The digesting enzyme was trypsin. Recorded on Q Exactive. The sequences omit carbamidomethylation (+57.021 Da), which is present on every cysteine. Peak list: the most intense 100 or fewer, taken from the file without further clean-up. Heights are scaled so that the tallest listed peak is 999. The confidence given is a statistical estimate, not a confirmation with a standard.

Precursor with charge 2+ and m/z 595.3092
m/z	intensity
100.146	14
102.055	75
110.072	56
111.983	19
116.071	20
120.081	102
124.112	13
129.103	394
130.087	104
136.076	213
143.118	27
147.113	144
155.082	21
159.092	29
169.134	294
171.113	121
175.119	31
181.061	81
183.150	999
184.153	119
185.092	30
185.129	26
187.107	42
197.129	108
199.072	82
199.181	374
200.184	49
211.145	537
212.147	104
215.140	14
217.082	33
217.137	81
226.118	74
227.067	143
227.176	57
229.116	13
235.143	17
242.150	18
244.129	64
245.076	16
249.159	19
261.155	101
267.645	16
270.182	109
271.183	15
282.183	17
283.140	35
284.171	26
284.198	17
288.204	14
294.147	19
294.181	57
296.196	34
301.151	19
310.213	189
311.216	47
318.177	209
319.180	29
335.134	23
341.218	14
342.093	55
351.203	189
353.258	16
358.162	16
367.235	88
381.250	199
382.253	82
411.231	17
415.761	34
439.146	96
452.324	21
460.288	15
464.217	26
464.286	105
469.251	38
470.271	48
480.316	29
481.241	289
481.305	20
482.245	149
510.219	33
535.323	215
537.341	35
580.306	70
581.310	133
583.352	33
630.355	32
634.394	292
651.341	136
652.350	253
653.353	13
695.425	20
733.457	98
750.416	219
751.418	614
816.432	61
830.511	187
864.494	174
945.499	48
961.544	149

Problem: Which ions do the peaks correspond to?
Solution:
102.055 → a1
120.081 → immonium F
129.103 → y1-18
130.087 → y1-17
147.113 → y1
217.082 → a2
227.067 → b2-18
242.150 → ALG internal
245.076 → b2
270.182 → VVA internal
271.183 → VVA internal M+1
284.198 → VAL internal
294.181 → y2
296.196 → PVV internal
341.218 → VALG internal
342.093 → b3-18
351.203 → y3
367.235 → y7^2
415.761 → y8^2
439.146 → b4-18
464.286 → y4
480.316 → PVVAL internal
535.323 → y5
537.341 → PVVALG internal
634.394 → y6
733.457 → y7
830.511 → y8

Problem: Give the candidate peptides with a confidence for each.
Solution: EDDPVVALGFK (confident)
Looks chimeric with: LLPIVAVYGNK, 2+, precursor 593.87. Ions: b2 227.176, y2 261.155, y3 318.177, y4 481.241, y5 580.306, y6 651.341, y7 750.416